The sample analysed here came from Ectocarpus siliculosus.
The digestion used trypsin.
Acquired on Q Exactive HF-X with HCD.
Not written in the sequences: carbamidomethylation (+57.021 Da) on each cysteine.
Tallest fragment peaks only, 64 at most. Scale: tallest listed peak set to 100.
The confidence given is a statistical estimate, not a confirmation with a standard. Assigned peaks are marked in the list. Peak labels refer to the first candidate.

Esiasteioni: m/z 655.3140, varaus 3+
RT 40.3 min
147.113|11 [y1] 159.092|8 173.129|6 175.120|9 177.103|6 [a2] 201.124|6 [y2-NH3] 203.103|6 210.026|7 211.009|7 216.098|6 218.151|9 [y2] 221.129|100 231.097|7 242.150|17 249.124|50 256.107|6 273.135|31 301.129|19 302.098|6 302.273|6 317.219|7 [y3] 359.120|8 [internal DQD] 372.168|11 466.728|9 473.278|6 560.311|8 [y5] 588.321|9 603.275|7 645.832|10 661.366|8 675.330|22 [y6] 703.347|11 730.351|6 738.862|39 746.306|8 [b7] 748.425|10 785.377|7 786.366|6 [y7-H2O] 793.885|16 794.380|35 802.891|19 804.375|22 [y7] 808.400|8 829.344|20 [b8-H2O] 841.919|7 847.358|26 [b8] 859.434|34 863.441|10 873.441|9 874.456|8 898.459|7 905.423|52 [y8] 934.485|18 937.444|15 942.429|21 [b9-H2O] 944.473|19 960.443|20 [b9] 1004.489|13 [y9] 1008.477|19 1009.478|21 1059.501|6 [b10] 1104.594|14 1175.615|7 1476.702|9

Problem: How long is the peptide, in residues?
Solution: A total of 18 residues.

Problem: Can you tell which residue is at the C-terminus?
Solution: That is lysine (K).

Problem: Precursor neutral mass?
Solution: By the relation M = (m/z − 1.00728) × 3, M is 1962.920 Da.

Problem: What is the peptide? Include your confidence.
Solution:
1. FGSSHTETIVTEDQDVAK | 99%
Likely also present: NWAEM[Oxidation]STGQLR, charge 2, m/z 654.80; its peaks: y1 (175.120), b2 (301.129), b3 (372.168), y6 (661.366), y7 (808.400), y8 (937.444), y9 (1008.477)